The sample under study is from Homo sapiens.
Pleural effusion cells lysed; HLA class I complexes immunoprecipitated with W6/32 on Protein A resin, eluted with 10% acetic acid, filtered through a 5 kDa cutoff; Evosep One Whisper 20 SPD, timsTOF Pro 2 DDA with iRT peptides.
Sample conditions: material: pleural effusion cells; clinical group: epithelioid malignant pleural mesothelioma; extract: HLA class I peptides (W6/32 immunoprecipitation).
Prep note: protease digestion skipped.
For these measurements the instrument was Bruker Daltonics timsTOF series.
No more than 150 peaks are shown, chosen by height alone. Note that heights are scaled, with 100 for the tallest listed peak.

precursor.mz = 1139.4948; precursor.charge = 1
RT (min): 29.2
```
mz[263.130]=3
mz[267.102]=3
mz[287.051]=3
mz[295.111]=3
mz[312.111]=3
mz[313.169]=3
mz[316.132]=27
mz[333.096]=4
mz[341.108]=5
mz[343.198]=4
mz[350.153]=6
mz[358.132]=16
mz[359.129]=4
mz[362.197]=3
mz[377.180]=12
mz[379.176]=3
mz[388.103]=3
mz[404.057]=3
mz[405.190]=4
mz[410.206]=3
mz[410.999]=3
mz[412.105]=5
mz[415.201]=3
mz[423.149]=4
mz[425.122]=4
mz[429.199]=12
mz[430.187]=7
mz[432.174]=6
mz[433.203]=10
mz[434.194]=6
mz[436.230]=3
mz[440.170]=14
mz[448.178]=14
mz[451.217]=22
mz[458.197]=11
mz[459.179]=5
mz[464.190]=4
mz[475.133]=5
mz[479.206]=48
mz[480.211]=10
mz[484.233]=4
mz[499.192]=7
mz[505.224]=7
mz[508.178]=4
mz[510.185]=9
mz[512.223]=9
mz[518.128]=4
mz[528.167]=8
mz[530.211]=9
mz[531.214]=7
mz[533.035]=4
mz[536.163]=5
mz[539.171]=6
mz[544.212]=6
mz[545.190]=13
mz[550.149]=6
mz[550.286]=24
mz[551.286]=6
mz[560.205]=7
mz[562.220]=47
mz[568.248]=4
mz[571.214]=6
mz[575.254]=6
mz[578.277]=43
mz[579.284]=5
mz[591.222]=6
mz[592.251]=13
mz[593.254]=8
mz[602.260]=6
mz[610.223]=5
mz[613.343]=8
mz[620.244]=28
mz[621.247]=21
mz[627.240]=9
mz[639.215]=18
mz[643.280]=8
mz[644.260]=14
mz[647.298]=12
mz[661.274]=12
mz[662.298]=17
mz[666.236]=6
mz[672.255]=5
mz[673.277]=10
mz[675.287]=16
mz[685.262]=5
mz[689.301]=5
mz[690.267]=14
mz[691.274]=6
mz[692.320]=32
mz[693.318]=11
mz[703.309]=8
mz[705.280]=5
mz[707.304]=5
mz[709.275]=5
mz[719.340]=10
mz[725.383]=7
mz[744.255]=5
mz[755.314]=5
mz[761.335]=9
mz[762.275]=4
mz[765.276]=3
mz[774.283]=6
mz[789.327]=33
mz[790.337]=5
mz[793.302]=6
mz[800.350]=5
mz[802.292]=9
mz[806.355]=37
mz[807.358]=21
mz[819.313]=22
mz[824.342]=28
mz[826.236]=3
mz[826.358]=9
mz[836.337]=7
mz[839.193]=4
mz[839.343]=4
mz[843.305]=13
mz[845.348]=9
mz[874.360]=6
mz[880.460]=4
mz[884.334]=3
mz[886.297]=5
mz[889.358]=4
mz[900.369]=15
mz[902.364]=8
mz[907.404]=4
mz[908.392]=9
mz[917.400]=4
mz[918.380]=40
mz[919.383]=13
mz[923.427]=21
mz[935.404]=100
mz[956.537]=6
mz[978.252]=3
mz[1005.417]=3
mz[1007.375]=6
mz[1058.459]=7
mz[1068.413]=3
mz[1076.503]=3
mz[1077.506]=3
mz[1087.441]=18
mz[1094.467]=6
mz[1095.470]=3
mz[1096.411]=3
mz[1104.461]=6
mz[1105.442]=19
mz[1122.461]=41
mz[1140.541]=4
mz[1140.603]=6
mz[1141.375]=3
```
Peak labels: 448.178 (y3 +NEW), 562.220 (y4 +N), 661.274 (y5 +V), 824.342 (y6 +Y), 923.427 (y7 +V), 479.206 (b4), 578.277 (b5 +V), 692.320 (b6 +N), 806.355 (b7 +N), 935.404 (b8 +E), 544.212 (y4-H2O), 545.190 (y4-NH3), 643.280 (y5-H2O), 644.260 (y5-NH3), 675.287 (b6-NH3), 789.327 (b7-NH3), 917.400 (b8-H2O), 918.380 (b8-NH3), 451.217 (a4), 550.286 (a5), 907.404 (a8), 1122.461 (p-NH3), 358.132 (internal NNE), 377.180 (internal YVN), 359.129 (internal NNE isotope), 480.211 (b4 isotope), 551.286 (a5 isotope), 579.284 (b5 isotope), 693.318 (b6 isotope), 790.337 (b7-NH3 isotope), 807.358 (b7 isotope), 919.383 (b8-NH3 isotope)
First choice: TDVYVNNEW
Probability: 0.99
PTMs: none
Formula: C51H70N12O18
Calculated mass: 1138.4931 Da
Error: -4.9 ppm
Cleavages seen: 7 of 8
Protein: cAMP-dependent protein kinase type I-alpha regulatory subunit (PRKAR1A, P10644)
Precursor neutral mass: 1138.488 Da